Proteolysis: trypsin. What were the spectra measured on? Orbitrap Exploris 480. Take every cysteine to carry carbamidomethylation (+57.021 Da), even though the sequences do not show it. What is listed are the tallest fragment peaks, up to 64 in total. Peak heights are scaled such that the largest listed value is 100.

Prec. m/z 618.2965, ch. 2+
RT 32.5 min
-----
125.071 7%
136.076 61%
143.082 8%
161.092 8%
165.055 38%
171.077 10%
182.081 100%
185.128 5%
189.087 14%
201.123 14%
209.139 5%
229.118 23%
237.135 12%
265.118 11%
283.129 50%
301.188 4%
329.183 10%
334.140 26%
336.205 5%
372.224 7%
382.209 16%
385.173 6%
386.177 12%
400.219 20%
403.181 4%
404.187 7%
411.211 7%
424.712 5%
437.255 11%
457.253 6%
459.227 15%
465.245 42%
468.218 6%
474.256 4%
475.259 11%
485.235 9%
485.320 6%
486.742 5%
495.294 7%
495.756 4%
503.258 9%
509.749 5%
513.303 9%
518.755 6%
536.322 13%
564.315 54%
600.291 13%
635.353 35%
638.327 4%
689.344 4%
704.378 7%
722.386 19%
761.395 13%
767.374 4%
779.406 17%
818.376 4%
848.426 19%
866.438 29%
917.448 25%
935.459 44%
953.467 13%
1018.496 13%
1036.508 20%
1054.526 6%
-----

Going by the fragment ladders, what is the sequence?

The uncharged mass of the precursor at m/z 618.2965 (2+) is 1234.578 Da.

Series: b; read from: N-terminus; start: a proton (1.007):
b2 229.118: +228.111 = perhaps D + L/I, or E + V, or M + P (order unknown)
b4 465.245: +236.127 = perhaps H + V (order unknown)
b5 564.315: +99.070 = V
b6 635.353: +71.038 = A
b7 722.386: +87.033 = S
b8 779.406: +57.020 = G
b9 866.438: +87.032 = S
b10 953.467: +87.029 = S
b11 1054.526: +101.059 = T
Delta (MH+ - H2O - last b): 163.05 = Y

Sequence with mass gaps: [228.111 Da][236.127 Da]VASGSSTY.

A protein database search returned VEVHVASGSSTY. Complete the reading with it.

228.111: VE, 228.111 by calculation
236.127: VH, 236.127 by calculation
Total: 1234.583 Da calculated, 1234.578 Da from the precursor.

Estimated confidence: firm
Labelled peaks: y1 = 182.081, imm. Y = 136.076, b5 = 564.315, y2 = 283.129, b10-H2O = 935.459, b4 = 465.245, b6 = 635.353, b9 = 866.438, b2 = 229.118, b11-H2O = 1036.508, b9-H2O = 848.426, b7 = 722.386, b8 = 779.406, int(ST) = 189.087, a2 = 201.123, a5 = 536.322, b8-H2O = 761.395, b10 = 953.467, int(VH) = 237.135, a4 = 437.255, y2-H2O = 265.118, int(ST-H2O) = 171.077, int(ST-CO) = 161.092, b7-H2O = 704.378, b11-H2O²⁺ = 518.755, b11 = 1054.526, int(VH-CO) = 209.139, int(VHV) = 336.205